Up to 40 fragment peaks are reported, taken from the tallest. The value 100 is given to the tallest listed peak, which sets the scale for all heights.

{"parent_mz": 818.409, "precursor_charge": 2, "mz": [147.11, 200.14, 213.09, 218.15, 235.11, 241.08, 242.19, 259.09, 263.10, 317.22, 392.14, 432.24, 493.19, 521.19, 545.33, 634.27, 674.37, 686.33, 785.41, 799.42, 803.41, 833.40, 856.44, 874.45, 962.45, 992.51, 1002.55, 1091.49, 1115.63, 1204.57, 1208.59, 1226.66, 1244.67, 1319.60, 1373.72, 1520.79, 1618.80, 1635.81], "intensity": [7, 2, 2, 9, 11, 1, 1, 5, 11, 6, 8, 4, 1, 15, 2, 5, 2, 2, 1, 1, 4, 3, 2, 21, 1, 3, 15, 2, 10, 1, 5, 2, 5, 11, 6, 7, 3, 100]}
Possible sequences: {"DFEELKAEEIDVAK": "confident, 99%"}
Chemical formula: C72H114N16O27
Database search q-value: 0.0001
Protein's organism: Mus musculus
Residues whose order the peaks leave open: none
Fragment ions: y1 (147.11), y2-H2O (200.14), y2 (218.15), a2 (235.11), internal-EE-H2O (241.08), internal-LK (242.19), internal-EE (259.09), b2 (263.10), y3 (317.22), b3 (392.14), y4 (432.24), a4 (493.19), b4 (521.19), y5 (545.33), b5 (634.27), y6 (674.37), y7-H2O (785.41), y7 (803.41), b7 (833.40), y8-H2O (856.44), y8 (874.45), b8 (962.45), y9 (1002.55), b9 (1091.49), y10 (1115.63), b10 (1204.57), y11-H2O (1226.66), y11 (1244.67), b11 (1319.60), y12 (1373.72), y13 (1520.79), prec (1635.81)

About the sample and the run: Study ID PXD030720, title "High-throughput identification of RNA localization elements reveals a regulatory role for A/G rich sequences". Sample from Mus musculus. Proteolysis was carried out with trypsin. Tandem mass spectra were obtained on Q Exactive HF. Multiply charged fragments may be listed at their singly charged m/z, since the data were charge-deconvoluted.